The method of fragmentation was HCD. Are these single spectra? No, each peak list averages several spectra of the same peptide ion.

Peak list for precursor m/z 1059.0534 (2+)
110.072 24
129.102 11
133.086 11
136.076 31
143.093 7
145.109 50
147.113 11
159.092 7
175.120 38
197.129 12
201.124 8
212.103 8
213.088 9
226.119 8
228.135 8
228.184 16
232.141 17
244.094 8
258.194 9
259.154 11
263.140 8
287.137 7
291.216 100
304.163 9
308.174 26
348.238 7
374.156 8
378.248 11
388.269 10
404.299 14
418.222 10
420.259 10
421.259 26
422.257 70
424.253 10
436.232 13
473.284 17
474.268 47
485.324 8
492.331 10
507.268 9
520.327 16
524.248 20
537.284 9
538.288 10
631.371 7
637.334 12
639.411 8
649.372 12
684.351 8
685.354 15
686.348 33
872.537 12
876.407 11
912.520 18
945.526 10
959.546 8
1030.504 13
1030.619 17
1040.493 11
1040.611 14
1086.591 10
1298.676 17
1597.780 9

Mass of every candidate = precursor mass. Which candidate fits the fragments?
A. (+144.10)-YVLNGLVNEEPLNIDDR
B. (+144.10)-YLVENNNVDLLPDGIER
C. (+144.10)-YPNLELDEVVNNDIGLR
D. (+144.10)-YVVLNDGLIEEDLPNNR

B - (+144.10)-YLVENNNVDLLPDGIER. Series b and y, matched ions: 4 for A, 10 for B, 2 for C and 2 for D.

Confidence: 99%
Interpreted peaks: 136.076 (immonium Y), 145.109 (whole tag), 175.120 (y1), 287.137 (y2-NH3), 304.163 (y2), 308.174 (b1), 421.259 (b2), 474.268 (y4), 492.331 (a3), 520.327 (b3), 649.372 (b4), 686.348 (y6), 912.520 (y8), 1597.780 (y14)